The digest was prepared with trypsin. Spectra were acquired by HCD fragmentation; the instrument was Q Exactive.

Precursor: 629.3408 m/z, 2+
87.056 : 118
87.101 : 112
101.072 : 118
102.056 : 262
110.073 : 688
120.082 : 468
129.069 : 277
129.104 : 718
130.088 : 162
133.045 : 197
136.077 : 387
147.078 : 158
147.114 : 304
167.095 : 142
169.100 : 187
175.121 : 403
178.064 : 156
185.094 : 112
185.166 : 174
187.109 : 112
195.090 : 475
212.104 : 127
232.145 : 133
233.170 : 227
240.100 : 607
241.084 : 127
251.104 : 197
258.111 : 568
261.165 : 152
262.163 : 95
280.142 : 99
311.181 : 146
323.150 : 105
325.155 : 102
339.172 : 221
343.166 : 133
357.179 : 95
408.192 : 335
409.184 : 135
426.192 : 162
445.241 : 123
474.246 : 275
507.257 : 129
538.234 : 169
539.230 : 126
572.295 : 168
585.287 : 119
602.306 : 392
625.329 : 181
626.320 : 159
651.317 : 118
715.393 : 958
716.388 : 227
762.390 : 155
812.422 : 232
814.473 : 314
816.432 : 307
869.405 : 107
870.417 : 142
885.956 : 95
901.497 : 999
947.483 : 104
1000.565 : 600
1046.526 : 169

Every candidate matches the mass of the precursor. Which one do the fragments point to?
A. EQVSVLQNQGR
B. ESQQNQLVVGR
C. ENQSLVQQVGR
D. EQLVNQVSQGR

Candidate A: EQVSVLQNQGR.

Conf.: 0.99
Peak labels: 175.121 y1 | 232.145 y2 | 474.246 y4 | 602.306 y5 | 715.393 y6 | 814.473 y7 | 901.497 y8 | 1000.565 y9 | 258.111 b2 | 357.179 b3 | 585.287 y5-NH3 | 240.100 b2-H2O | 241.084 b2-NH3 | 339.172 b3-H2O | 102.056 a1 | 87.056 Imm-N | 101.072 Imm-Q